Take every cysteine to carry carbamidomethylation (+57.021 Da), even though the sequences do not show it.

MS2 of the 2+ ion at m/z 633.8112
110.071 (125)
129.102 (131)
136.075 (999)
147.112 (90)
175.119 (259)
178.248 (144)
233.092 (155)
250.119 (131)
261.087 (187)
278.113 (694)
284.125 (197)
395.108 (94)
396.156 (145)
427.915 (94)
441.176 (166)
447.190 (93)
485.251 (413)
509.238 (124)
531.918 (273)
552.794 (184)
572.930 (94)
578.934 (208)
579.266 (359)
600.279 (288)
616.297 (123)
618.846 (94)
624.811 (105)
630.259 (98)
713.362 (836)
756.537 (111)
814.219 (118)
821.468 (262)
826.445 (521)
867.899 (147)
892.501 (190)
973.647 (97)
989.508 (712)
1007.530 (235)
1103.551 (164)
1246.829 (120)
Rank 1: YNYILDYFR, 0.99
Mods: none | Formula: C62H83N13O16 | Precursor error: -0.2 ppm | Bonds covered: 7 of 8 | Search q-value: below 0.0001 | From protein: Endonuclease III (nth, A0A2M8TLX4) | Organism: Prevotella intermedia | Neutral mass: 1265.608 Da
Identified fragments:
175.119 → y1
485.251 → y3
600.279 → y4
713.362 → y5
826.445 → y6
989.508 → y7
1103.551 → y8
278.113 → b2
441.176 → b3
261.087 → b2-17
250.119 → a2
624.811 → prec-18(2+)
136.075 → Y immonium

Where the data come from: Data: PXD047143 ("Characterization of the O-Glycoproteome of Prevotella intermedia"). The sample was taken from Prevotella intermedia ATCC 25611 = DSM 20706. Protein cleavage by trypsin. Spectra from Orbitrap Fusion Lumos.